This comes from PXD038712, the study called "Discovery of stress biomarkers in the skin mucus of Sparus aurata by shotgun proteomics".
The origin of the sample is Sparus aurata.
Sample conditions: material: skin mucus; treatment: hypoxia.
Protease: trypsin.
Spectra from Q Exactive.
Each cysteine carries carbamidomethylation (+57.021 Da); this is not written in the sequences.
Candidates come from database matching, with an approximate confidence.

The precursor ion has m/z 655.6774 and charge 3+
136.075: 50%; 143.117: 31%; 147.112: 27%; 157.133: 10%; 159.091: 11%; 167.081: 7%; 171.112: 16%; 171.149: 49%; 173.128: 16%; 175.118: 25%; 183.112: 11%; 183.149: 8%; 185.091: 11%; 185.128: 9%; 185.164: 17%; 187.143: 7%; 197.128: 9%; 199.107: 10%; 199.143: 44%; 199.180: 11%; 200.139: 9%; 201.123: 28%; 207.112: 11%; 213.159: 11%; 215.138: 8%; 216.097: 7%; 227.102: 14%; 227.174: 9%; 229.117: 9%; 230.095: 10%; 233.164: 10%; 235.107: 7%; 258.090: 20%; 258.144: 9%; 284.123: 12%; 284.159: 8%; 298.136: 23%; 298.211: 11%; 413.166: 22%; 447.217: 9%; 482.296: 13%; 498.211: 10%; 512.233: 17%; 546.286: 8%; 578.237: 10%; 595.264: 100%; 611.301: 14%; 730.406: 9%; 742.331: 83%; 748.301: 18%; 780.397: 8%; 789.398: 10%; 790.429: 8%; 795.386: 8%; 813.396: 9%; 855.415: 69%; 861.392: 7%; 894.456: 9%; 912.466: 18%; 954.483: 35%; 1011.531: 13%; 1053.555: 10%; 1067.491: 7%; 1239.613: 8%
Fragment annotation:
175.118 y1 +R
498.211 y3 +CY
595.264 y4 +P
298.136 y4(2+)
742.331 y5 +F
855.415 y6 +L
954.483 y7 +V
1053.555 y8 +V
1239.613 y10 +GE
199.143 b2 +VV
298.211 b3 +V
912.466 b9
1011.531 b10 +V
578.237 y4-NH3
611.301 y10-H2O(2+)
482.296 b5-H2O
894.456 b9-H2O
171.149 a2
171.112 internal TP-CO
173.128 internal VT-CO
183.112 internal VT-H2O
185.164 internal VL-CO
199.107 internal TP
201.123 internal VT
213.159 internal VL
227.102 internal PE
229.117 internal EV
230.095 internal PC-CO
258.090 internal PC
284.123 internal PEG
413.166 internal PEGE
512.233 internal PEGEV
136.075 imm. Y
Candidates, best first:
* VVVTTPEGEVVLFPCYR 0.99
Modified residues: only the fixed ones
Chemical formula: C90H141N21O26S
Calculated mass: 1964.0077 Da
Mass error: +1.3 ppm
Share of listed intensity explained: 72%
Bond coverage: 10 of 16
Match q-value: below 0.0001
Measured neutral mass: 1964.010 Da
Order taken from the database: T4-E7, G8-E9, C15-Y16